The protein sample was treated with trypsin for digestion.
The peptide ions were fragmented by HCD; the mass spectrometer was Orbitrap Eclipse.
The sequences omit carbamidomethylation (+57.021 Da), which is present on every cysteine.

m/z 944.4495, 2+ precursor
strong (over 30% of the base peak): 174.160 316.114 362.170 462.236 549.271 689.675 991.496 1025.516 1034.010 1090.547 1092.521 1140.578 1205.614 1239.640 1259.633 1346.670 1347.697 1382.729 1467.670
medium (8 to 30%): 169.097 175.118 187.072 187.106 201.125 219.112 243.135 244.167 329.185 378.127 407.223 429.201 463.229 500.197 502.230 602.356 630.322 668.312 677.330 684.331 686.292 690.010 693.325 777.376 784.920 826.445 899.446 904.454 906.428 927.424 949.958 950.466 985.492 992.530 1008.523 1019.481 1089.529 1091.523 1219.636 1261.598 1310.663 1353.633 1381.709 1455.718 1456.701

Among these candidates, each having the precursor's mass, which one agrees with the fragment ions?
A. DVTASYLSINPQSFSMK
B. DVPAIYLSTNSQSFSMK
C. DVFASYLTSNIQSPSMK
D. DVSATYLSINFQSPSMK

Which one? C, DVFASYLTSNIQSPSMK. In terms of matched b and y ions, the counts are 1 for A, 0 for B, 9 for C and 4 for D.

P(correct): 90%
Fragment assignments:
1092.521,y10
1205.614,y11
549.271,y5
462.236,y4
991.496,y9
362.170,b3
677.330,y6
1455.718,y13
904.454,y8
187.106,a2
502.230,b5-H2O